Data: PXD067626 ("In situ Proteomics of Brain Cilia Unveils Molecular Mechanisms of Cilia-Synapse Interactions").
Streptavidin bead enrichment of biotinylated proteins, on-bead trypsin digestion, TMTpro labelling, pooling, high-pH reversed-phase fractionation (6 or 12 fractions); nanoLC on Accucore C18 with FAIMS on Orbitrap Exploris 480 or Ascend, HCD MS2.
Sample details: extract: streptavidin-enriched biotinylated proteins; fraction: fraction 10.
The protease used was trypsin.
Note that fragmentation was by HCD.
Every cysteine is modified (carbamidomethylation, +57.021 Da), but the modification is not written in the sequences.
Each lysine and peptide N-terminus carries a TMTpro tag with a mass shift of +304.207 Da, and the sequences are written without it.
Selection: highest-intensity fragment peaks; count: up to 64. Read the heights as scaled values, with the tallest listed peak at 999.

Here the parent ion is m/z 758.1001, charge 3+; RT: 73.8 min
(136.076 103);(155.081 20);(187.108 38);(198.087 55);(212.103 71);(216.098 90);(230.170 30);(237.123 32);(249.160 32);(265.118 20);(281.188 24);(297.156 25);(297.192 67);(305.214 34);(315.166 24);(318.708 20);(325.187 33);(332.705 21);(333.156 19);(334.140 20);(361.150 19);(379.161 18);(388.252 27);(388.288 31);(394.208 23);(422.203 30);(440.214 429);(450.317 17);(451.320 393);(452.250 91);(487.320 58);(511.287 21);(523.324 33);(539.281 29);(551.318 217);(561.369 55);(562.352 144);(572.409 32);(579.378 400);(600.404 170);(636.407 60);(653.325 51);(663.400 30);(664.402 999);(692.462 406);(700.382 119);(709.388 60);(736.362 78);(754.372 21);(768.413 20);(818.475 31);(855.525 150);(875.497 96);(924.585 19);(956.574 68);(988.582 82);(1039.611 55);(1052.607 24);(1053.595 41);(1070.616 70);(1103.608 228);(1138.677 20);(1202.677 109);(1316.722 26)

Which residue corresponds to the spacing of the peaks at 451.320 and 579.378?
Here the gap is 128.058, a match for glutamine (Q) with its residue mass of 128.059.

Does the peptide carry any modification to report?
Yes. Present: oxidation on M1.

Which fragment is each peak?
[(451.320, "y1 +K"), (579.378, "y2 +Q"), (692.462, "y3 +L"), (855.525, "y4 +Y"), (956.574, "y5 +T"), (1070.616, "y6 +N"), (452.250, "b1 +M[Oxidation]"), (551.318, "b2 +V"), (664.402, "b3 +I"), (818.475, "b5 +PG"), (875.497, "b6 +G"), (988.582, "b7 +I"), (1103.608, "b8 +D"), (1202.677, "b9 +V"), (1316.722, "b10 +N"), (561.369, "y2-H2O"), (562.352, "y2-NH3"), (1052.607, "y6-H2O"), (1053.595, "y6-NH3"), (487.320, "b2-CH4SO"), (600.404, "b3-CH4SO"), (924.585, "b7-CH4SO"), (1039.611, "b8-CH4SO"), (1138.677, "b9-CH4SO"), (523.324, "a2"), (636.407, "a3"), (155.081, "internal PG"), (198.087, "internal NT-H2O"), (212.103, "internal PGG"), (216.098, "internal NT"), (237.123, "internal TY-CO"), (265.118, "internal TY"), (297.156, "internal VNT-H2O"), (315.166, "internal VNT"), (325.187, "internal IPGG"), (361.150, "internal NTY-H2O"), (379.161, "internal NTY"), (440.214, "internal PGGID"), (539.281, "internal PGGIDV"), (136.076, "immonium Y"), (305.214, "cleaved tag")]

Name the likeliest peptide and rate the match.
{"M[Oxidation]VIPGGIDVNTYLQK": "99%"}

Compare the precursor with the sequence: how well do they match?
A theoretical m/z of 758.1004 puts the error at -0.4 ppm.